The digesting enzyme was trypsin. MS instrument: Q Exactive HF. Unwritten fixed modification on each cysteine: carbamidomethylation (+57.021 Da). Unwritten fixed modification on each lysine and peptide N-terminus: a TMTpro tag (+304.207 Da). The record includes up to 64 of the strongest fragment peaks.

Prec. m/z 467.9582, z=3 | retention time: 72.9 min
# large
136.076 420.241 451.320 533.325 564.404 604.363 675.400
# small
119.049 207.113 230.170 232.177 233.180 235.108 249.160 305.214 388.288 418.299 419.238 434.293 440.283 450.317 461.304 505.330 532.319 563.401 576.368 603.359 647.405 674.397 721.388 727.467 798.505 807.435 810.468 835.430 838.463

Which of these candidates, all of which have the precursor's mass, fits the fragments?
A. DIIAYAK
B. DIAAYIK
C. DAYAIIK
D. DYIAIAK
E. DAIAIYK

Candidate B.

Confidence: 99%
Assignments: 136.08 -> Imm-Y, 451.32 -> y1, 675.40 -> b4, 604.36 -> b3, 564.40 -> y2, 533.33 -> b2, 420.24 -> b1, 838.46 -> b5, 647.41 -> a4, 727.47 -> y3, 810.47 -> a5, 305.21 -> whole tag, 576.37 -> a3, 505.33 -> a2, 207.11 -> AY-CO internal, 798.51 -> y4, 235.11 -> AY internal, 434.29 -> y1-NH3